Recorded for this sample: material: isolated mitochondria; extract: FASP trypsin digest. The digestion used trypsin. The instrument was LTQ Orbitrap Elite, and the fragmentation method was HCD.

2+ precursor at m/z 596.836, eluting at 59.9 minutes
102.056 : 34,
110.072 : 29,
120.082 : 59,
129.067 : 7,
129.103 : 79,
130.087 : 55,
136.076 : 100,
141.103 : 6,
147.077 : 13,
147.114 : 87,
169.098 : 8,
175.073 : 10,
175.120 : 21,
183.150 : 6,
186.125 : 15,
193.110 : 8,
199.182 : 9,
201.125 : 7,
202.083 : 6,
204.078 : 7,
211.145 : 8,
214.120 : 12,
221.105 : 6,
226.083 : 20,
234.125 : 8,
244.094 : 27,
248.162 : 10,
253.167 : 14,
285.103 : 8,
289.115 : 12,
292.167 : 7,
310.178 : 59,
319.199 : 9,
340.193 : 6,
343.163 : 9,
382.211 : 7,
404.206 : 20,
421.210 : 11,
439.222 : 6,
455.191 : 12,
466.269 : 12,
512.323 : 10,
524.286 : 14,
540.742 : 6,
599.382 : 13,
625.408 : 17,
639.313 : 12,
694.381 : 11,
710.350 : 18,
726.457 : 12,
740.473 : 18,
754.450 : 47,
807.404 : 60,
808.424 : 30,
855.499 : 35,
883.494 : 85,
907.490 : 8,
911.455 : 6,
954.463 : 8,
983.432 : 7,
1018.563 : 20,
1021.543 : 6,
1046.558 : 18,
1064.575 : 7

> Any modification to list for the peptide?
None.

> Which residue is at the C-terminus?
Lysine, written K.

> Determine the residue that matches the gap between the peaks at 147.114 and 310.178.
Gap: 163.064 | Match: tyrosine (Y) | Residue mass: 163.063

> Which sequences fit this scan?
LRELLEEYK
How sure: secure
Runners-up: none

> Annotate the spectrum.
- imm(E), 102.056
- y1-18, 129.103
- y1-17, 130.087
- imm(Y), 136.076
- y1, 147.114
- b2-17, 253.167
- y2-18, 292.167
- y2, 310.178
- b3-17, 382.211
- y3-18, 421.210
- y3, 439.222
- b4, 512.323
- b5, 625.408
- a6, 726.457
- b6, 754.450
- a7, 855.499
- b7, 883.494
- a8, 1018.563
- b8, 1046.558

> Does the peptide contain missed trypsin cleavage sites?
Cleavage did not occur after R2; the total is 1.